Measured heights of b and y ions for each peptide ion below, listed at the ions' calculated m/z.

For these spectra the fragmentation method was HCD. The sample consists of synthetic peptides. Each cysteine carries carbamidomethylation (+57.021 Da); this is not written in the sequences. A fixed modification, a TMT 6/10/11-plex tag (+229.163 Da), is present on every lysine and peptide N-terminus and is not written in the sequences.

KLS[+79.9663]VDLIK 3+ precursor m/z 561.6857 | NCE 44
294.218 45.0 = b1(2+)
350.760 26.0 = b2(2+)
376.276 100.0 = y1
489.360 41.0 = y2
541.307 6.0 = b5(2+)
587.428 14.0 = b1
602.444 49.0 = y3
717.471 19.0 = y4
816.539 7.0 = y5

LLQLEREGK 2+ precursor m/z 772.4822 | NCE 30
343.254 100.0 = b1
359.724 22.0 = y4(2+)
376.276 42.0 = y1
433.297 65.0 = y2
456.338 46.0 = b2
544.817 13.0 = y7(2+)
556.337 13.0 = b7(2+)
562.340 31.0 = y3
584.397 80.0 = b3
584.848 11.0 = b8(2+)
601.359 12.0 = y8(2+)
697.481 21.0 = b4
718.441 80.0 = y4
826.524 67.0 = b5
847.484 22.0 = y5
960.568 30.0 = y6
982.625 16.0 = b6
1088.626 49.0 = y7
1111.667 40.0 = b7
1168.689 11.0 = b8
1201.710 89.0 = y8

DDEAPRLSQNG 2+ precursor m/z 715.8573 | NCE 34
190.082 12.0 = y2
318.141 5.0 = y3
345.197 56.0 = b1
405.173 5.0 = y4
457.232 33.0 = b6(2+)
460.224 100.0 = b2
513.775 6.0 = b7(2+)
518.257 3.0 = y5
557.291 9.0 = b8(2+)
589.267 60.0 = b3
621.320 16.0 = b9(2+)
660.304 92.0 = b4
674.358 2.0 = y6
678.341 28.0 = b10(2+)
757.357 3.0 = b5
771.411 29.0 = y7
842.448 41.0 = y8
913.458 2.0 = b6
971.490 55.0 = y9
1026.542 2.0 = b7
1086.517 35.0 = y10
1113.574 2.0 = b8

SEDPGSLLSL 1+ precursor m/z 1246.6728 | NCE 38
317.202 9.0 = b1
446.245 16.0 = b2
561.272 100.0 = b3
658.325 2.0 = b4
686.408 1.0 = y7
715.346 6.0 = b5
802.378 16.0 = b6
915.462 8.0 = b7
1028.546 3.0 = b8
1115.578 1.0 = b9

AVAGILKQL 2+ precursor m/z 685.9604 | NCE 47
260.160 2.0 = y2
301.207 100.0 = b1
400.276 50.0 = b2
471.313 28.0 = b3
486.326 4.0 = y7(2+)
528.334 65.0 = b4
556.384 3.0 = b7(2+)
617.418 16.0 = y3
641.418 29.0 = b5
730.502 9.0 = y4
754.502 10.0 = b6
843.586 1.0 = y5
900.608 3.0 = y6
971.645 3.0 = y7
1070.714 1.0 = y8

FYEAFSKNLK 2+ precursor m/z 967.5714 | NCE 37
376.276 93.0 = y1
377.239 100.0 = b1
489.360 33.0 = y2
524.350 4.0 = y5(2+)
540.302 44.0 = b2
603.403 37.0 = y3
633.403 12.0 = y7(2+)
669.345 93.0 = b3
697.924 5.0 = y8(2+)
723.395 17.0 = b8(2+)
740.382 57.0 = b4
779.937 6.0 = b9(2+)
887.450 28.0 = b5
960.661 18.0 = y4
974.482 13.0 = b6
1047.693 27.0 = y5
1194.761 18.0 = y6
1265.798 19.0 = y7
1331.740 7.0 = b7
1394.841 10.0 = y8
1445.783 14.0 = b8
1558.867 10.0 = b9

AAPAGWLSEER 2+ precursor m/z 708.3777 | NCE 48
175.119 60.0 = y1
301.207 100.0 = b1
304.162 41.0 = y2
372.244 58.0 = b2
433.204 4.0 = y3
469.297 4.0 = b3
520.236 6.0 = y4
540.334 13.0 = b4
597.356 38.0 = b5
633.320 4.0 = y5
783.435 7.0 = b6
819.400 2.0 = y6
876.421 3.0 = y7
896.519 1.0 = b7
947.458 3.0 = y8
1044.511 5.0 = y9
1115.548 2.0 = y10

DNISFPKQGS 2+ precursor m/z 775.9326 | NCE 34
291.130 1.0 = y3
345.197 55.0 = b1
373.224 1.0 = y5(2+)
459.240 55.0 = b2
572.324 36.0 = b3
630.871 26.0 = b7(2+)
648.388 7.0 = y4
659.356 50.0 = b4
694.901 21.0 = b8(2+)
723.411 12.0 = b9(2+)
745.441 100.0 = y5
806.425 40.0 = b5
892.509 17.0 = y6
903.477 2.0 = b6
979.541 24.0 = y7
1092.625 5.0 = y8
1206.668 9.0 = y9

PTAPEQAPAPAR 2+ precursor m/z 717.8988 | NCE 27
175.119 27.0 = y1
343.209 13.0 = y3
428.271 33.0 = b2
499.308 100.0 = b3
511.299 19.0 = y5
582.336 9.0 = y6
710.394 42.0 = y7
725.403 34.0 = b5
853.462 8.0 = b6
924.499 20.0 = b7
936.490 48.0 = y9
1007.527 9.0 = y10
1092.589 17.0 = b9
1108.575 5.0 = y11
1260.679 5.0 = b11

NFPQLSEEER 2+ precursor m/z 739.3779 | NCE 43
175.119 61.0 = y1
304.162 47.0 = y2
344.213 100.0 = b1
433.204 18.0 = y3
491.282 64.0 = b2
562.247 6.0 = y4
588.334 5.0 = b3
649.279 11.0 = y5
716.393 33.0 = b4
762.363 9.0 = y6
829.477 6.0 = b5
890.421 5.0 = y7
916.509 5.0 = b6
987.474 32.0 = y8
1045.552 4.0 = b7
1134.543 9.0 = y9
1174.594 2.0 = b8
1303.637 6.0 = b9

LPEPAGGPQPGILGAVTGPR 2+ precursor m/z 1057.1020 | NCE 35
175.119 2.0 = y1
272.172 3.0 = y2
329.193 6.0 = y3
343.254 100.0 = b1
430.241 7.0 = y4
440.307 6.0 = b2
519.309 1.0 = y11(2+)
529.309 3.0 = y5
569.350 39.0 = b3
600.346 4.0 = y6
631.864 2.0 = y13(2+)
657.368 12.0 = y7
660.375 1.0 = y14(2+)
666.402 2.0 = b4
737.440 8.0 = b5
770.452 13.0 = y8
772.931 24.0 = y17(2+)
794.461 8.0 = b6
837.452 1.0 = y18(2+)
851.482 10.0 = b7
883.536 3.0 = y9
885.979 13.0 = y19(2+)
940.557 6.0 = y10
948.535 1.0 = b8
1037.610 66.0 = y11
1076.594 15.0 = b9
1165.669 4.0 = y12
1230.668 3.0 = b11
1262.722 24.0 = y13
1319.743 16.0 = y14
1343.752 3.0 = b12
1376.765 27.0 = y15
1447.802 9.0 = y16
1456.836 2.0 = b13
1544.854 72.0 = y17
1584.895 2.0 = b15
1673.897 7.0 = y18
1683.963 2.0 = b16
1770.950 100.0 = y19
1939.085 3.0 = b19

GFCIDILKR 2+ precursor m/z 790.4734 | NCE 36
175.119 59.0 = y1
287.192 27.0 = b1
379.776 17.0 = y4(2+)
434.260 25.0 = b2
493.832 2.0 = y6(2+)
532.377 7.0 = y2
594.291 24.0 = b3
645.461 9.0 = y3
703.418 29.0 = b8(2+)
707.375 10.0 = b4
758.545 79.0 = y4
822.402 100.0 = b5
873.572 16.0 = y5
935.486 16.0 = b6
986.656 10.0 = y6
1048.570 16.0 = b7
1146.687 15.0 = y7
1293.755 9.0 = y8
1405.828 28.0 = b8

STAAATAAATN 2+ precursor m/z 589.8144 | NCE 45
133.061 46.0 = y1
234.108 24.0 = y2
305.146 1.0 = y3
317.202 10.0 = b1
418.250 17.0 = b2
489.287 58.0 = b3
560.324 100.0 = b4
631.361 76.0 = b5
732.409 46.0 = b6
803.446 21.0 = b7
874.483 7.0 = b8